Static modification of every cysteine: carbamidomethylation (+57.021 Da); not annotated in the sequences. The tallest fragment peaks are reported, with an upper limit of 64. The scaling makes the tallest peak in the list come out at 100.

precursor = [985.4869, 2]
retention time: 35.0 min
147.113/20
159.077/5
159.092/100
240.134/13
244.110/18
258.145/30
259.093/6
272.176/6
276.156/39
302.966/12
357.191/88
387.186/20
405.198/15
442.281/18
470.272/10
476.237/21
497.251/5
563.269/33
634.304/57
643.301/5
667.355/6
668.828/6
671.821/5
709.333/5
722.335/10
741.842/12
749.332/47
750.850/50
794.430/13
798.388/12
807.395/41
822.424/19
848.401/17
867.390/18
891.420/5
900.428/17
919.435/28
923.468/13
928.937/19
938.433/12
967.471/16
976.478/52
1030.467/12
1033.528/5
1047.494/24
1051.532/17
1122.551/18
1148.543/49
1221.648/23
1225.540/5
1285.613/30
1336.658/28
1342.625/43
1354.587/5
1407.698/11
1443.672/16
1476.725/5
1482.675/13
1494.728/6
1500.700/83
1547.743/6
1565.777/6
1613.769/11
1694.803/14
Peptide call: IGWIGTGHTQAVDASAEEK, 0.99
Mods: none | Precursor error: +2.6 ppm | Intensity explained: 93% | Organism: Frankia alni
Annotated peaks:
| m/z | ion |
|---|---|
| 147.113 | y1 |
| 159.077 | int. GT |
| 159.092 | Imm-W |
| 244.110 | int. GW |
| 258.145 | y2-H2O |
| 259.093 | int. EE |
| 276.156 | y2 |
| 357.191 | b3 |
| 387.186 | y3-H2O |
| 405.198 | y3 |
| 442.281 | a4 |
| 470.272 | b4 |
| 476.237 | y4 |
| 563.269 | y5 |
| 634.304 | y6 |
| 643.301 | y12²⁺ |
| 667.355 | b7-H2O |
| 668.828 | b13²⁺ |
| 671.821 | y13²⁺ |
| 722.335 | y14²⁺ |
| 741.842 | y15-H2O²⁺ |
| 749.332 | y7 |
| 750.850 | y15²⁺ |
| 794.430 | a8 |
| 798.388 | y16-H2O²⁺ |
| 807.395 | y16²⁺ |
| 822.424 | b8 |
| 848.401 | y8 |
| 891.420 | y17-H2O²⁺ |
| 900.428 | y17²⁺ |
| 919.435 | y9 |
| 923.468 | b9 |
| 928.937 | y18²⁺ |
| 976.478 | precursor-H2O²⁺ |
| 1030.467 | y10-NH3 |
| 1033.528 | b10-H2O |
| 1047.494 | y10 |
| 1051.532 | b10 |
| 1122.551 | b11 |
| 1148.543 | y11 |
| 1221.648 | b12 |
| 1285.613 | y12 |
| 1336.658 | b13 |
| 1342.625 | y13 |
| 1407.698 | b14 |
| 1443.672 | y14 |
| 1476.725 | b15-H2O |
| 1482.675 | y15-H2O |
| 1494.728 | b15 |
| 1500.700 | y15 |
| 1547.743 | b16-H2O |
| 1565.777 | b16 |
| 1613.769 | y16 |
| 1694.803 | b17 |

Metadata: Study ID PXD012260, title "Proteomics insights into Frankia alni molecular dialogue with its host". The specimen is from Frankia alni ACN14a. Digestion enzyme: trypsin. The mass spectrometer used for acquisition was Q Exactive.